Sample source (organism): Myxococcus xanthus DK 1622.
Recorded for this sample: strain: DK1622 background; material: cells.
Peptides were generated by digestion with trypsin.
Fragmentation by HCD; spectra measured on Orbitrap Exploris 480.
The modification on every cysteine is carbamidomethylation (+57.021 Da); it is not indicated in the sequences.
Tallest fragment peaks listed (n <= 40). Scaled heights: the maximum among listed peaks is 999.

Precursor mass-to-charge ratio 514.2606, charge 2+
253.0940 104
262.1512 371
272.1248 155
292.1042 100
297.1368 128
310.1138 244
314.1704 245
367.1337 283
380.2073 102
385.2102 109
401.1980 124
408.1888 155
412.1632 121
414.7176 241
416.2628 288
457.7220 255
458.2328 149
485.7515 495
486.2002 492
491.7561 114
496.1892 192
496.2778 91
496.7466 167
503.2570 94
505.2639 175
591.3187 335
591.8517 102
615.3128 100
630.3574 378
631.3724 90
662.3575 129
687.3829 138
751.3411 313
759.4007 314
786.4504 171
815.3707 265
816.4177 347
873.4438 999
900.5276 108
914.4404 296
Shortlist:
1. GPGGEDVGALR (confident)
Modified residues: none
Elemental formula: C42H70N14O16
Mass error: -2.7 ppm
Bond coverage: 6 of 10
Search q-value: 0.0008
Protein match: Polyketide synthase (MXAN_4527, Q1D3S8)
Residues: 4648-4658
Precursor neutral mass: 1026.507 Da
Order taken from the database: D6-V7, G8-R11
Peaks accounted for: 416.26 = y4; 630.36 = y6; 759.40 = y7; 380.21 = y7(2+); 816.42 = y8; 873.44 = y9; 485.75 = y10(2+); 272.12 = int(DVG)